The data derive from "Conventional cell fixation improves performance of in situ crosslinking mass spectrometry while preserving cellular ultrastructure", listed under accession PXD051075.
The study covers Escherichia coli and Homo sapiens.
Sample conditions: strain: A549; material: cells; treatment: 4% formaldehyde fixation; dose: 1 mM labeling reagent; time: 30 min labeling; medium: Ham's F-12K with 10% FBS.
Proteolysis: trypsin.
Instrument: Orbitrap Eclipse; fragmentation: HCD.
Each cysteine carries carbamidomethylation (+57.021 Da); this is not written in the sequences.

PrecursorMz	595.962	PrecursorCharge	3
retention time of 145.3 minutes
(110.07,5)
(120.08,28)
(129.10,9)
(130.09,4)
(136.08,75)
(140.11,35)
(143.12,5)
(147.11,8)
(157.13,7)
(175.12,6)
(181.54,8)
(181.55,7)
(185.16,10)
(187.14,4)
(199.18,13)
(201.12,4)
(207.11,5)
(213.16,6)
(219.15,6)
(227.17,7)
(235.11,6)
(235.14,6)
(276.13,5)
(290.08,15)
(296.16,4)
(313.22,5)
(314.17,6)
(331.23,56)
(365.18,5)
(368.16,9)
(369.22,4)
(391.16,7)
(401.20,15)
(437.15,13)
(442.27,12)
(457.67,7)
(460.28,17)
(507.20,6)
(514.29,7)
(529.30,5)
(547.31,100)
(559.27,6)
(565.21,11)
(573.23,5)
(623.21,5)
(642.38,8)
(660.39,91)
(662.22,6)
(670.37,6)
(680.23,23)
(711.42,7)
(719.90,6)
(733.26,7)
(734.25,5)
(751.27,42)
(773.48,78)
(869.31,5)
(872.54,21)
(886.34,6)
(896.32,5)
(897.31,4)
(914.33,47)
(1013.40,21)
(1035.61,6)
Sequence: CEFQDAYVLLSEK(prop)K (probable, 90%)
Modified residues: propionylation on K13 | Elemental formula: C80H124N18O26S | Theoretical neutral mass: 1784.8655 Da | Explained intensity: 84% | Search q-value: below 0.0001 | Source protein: 60 kDa heat shock protein, mitochondrial (HSPD1, P10809) | Protein positions: 237-250 | Taxon: Homo sapiens | Observed mass: 1784.864 Da | Order taken from the database: C1-E2
Fragment ions:
(110.07,5) (?)
(120.08,28) (immonium F)
(129.10,9) (y1-H2O)
(130.09,4) (y1-NH3)
(136.08,75) (immonium Y)
(140.11,35) (?)
(143.12,5) (?)
(147.11,8) (y1)
(157.13,7) (?)
(175.12,6) (?)
(181.54,8) (?)
(181.55,7) (?)
(185.16,10) (internal VL-CO)
(187.14,4) (?)
(199.18,13) (internal LL-CO)
(201.12,4) (internal LS)
(207.11,5) (internal AY-CO)
(213.16,6) (internal VL)
(219.15,6) (?)
(227.17,7) (internal LL)
(235.11,6) (internal AY)
(235.14,6) (?)
(276.13,5) (internal FQ)
(290.08,15) (b2)
(296.16,4) (internal EK(prop)-H2O)
(313.22,5) (y2-H2O)
(314.17,6) (internal EK(prop))
(331.23,56) (y2)
(365.18,5) (?)
(368.16,9) (?)
(369.22,4) (?)
(391.16,7) (internal FQD)
(401.20,15) (internal SEK(prop))
(437.15,13) (b3)
(442.27,12) (y3-H2O)
(457.67,7) (?)
(460.28,17) (y3)
(507.20,6) (?)
(514.29,7) (internal LSEK(prop))
(529.30,5) (y4-H2O)
(547.31,100) (y4)
(559.27,6) (?)
(565.21,11) (b4)
(573.23,5) (?)
(623.21,5) (?)
(642.38,8) (y5-H2O)
(660.39,91) (y5)
(662.22,6) (b5-H2O)
(670.37,6) (?)
(680.23,23) (b5)
(711.42,7) (?)
(719.90,6) (?)
(733.26,7) (b6-H2O)
(734.25,5) (b6-NH3)
(751.27,42) (b6)
(773.48,78) (y6)
(869.31,5) (?)
(872.54,21) (y7)
(886.34,6) (a7)
(896.32,5) (b7-H2O)
(897.31,4) (b7-NH3)
(914.33,47) (b7)
(1013.40,21) (b8)
(1035.61,6) (y8)